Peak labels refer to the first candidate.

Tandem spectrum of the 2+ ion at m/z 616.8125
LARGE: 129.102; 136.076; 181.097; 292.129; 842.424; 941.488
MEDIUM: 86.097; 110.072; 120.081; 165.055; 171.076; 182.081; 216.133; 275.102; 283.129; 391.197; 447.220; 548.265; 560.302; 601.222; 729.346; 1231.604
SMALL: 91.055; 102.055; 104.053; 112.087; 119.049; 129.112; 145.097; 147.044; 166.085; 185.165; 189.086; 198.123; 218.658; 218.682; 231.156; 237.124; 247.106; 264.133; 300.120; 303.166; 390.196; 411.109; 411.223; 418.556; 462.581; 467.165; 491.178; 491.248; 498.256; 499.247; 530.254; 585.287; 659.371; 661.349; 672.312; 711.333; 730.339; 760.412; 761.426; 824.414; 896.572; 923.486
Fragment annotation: 86.097 (imm(L/I)), 136.076 (imm(Y)), 182.081 (y1), 198.123 (internal SK-H2O), 216.133 (internal SK), 264.133 (a2), 275.102 (b2-NH3), 283.129 (y2), 292.129 (b2), 303.166 (internal SSK), 390.196 (internal SSSK), 391.197 (b3), 411.223 (y3), 498.256 (y4), 585.287 (y5), 672.312 (y6), 711.333 (y7-H2O), 729.346 (y7), 824.414 (y8-H2O), 842.424 (y8), 923.486 (y9-H2O), 941.488 (y9)
Interpretation: YQVLGSSSKTY
Match confidence: confident
Next best: none found
Elemental formula: C55H85N13O19
Precursor mass error: +1.6 ppm
Bond coverage: 9 of 10
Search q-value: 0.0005
Residues the ladder does not order: Y1-Q2

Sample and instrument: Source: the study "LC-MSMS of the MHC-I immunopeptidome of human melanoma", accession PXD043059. Species: Homo sapiens. Experimental condition: extract: MHC class I immunoprecipitated peptides. The peptides were measured without protease digestion. For these measurements the instrument was orbitrap.